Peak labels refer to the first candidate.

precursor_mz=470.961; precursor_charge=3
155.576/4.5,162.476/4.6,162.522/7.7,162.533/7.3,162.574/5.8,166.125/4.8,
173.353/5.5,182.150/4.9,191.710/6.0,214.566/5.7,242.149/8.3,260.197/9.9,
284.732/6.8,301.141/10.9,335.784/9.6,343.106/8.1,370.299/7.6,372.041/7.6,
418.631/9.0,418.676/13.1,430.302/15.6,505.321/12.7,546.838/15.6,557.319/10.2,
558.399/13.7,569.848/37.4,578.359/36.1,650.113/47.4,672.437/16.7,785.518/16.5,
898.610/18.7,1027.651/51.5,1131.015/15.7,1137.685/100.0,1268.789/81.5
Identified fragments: 260.197 = y2; 430.302 = y4; 558.399 = y5; 672.437 = y6; 785.518 = y7; 898.610 = y8; 1027.651 = y9; 578.359 = y10²⁺; 1268.789 = y11; 505.321 = y9-H2O²⁺; 569.848 = y10-NH3²⁺; 242.149 = int LQ
Best match: AALQELLNKGLIK
Posterior probability: 0.99
PTMs: none
Stretches of unproven order: G10-L11, I12-K13

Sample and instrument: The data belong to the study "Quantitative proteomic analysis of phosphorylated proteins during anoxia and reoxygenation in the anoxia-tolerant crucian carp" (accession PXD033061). The sample originates from Carassius carassius. Sample conditions: material: brain; extract: phosphopeptides (TiO2 enrichment). The digesting enzyme was trypsin. The mass spectrometer was Q Exactive.